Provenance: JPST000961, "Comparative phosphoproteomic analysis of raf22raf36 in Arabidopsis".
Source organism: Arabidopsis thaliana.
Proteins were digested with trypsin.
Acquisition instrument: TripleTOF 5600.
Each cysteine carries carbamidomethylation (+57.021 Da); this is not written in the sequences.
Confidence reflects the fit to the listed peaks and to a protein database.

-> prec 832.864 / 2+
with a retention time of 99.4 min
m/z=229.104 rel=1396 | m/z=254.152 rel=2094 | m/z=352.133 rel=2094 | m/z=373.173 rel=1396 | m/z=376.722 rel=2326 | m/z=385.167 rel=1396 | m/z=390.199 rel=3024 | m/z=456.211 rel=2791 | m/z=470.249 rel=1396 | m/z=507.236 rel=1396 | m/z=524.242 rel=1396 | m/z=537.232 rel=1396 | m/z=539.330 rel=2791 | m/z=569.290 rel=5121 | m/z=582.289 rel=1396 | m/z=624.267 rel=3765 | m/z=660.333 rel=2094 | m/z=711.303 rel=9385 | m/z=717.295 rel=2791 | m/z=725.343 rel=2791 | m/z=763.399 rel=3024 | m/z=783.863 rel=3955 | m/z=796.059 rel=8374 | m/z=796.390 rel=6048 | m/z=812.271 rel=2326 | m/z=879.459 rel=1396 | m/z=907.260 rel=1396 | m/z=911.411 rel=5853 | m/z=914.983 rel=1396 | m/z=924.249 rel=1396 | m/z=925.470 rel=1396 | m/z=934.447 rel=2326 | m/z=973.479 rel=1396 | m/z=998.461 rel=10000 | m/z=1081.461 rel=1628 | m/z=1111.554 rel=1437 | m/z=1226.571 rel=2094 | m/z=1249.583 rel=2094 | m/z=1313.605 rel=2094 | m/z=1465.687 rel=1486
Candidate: S[Phospho]IASDLSSLSSM[Oxidation]QSR
Confidence: 98%
Modifications: phosphorylation on S1 and oxidation on M12
Chemical formula: C62H110N19O30PS
Monoisotopic mass: 1663.7124 Da
Explained intensity: 45%
Backbone bonds with an ion: 7 of 14
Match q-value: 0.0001
Neutral mass: 1663.713 Da
Matched peaks: y5 at 624.267, y6 at 711.303, y8 at 911.411, y8++ at 456.211, y9 at 998.461, y10 at 1111.554, y11 at 1226.571, y12 at 1313.605, b3 at 352.133, b3-H3PO4 at 254.152, b6-H3PO4 at 569.290, prec-H3PO4++ at 783.863